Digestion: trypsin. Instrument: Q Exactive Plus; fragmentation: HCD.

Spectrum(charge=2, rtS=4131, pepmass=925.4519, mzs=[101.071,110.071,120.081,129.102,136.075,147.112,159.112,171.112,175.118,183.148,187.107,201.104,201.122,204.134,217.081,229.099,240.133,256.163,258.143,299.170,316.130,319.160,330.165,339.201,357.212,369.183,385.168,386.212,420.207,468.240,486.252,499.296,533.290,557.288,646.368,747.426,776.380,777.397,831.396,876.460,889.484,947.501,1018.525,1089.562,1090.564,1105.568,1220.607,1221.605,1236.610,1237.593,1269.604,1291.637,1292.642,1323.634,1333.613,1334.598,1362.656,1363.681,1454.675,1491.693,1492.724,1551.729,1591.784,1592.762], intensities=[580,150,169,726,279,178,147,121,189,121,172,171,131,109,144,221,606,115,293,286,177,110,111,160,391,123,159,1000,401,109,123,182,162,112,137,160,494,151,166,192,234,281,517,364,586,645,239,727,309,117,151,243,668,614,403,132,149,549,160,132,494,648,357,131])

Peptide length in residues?
A total of 18 residues.

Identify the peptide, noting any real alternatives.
{"IGQPMSMSAAETLIGSEK": "secure, 99%"}

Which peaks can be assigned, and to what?
y1-H2O (129.102), y15 (1551.729), y11 (1105.568), y13 (1323.634), imm. Q (101.071), y10 (1018.525), y4 (420.207), y12 (1236.610), y2-H2O (258.143), b3 (299.170), y9 (947.501), y8 (876.460), y1 (147.112), int PMS (316.130), y16-H2O++ (831.396), y5 (533.290), y7 (747.426), y14 (1454.675), y6 (646.368), b2 (171.112)

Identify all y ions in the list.
y1, y4, y5, y6, y7, y8, y9, y10, y11, y12, y13, y14 and y15.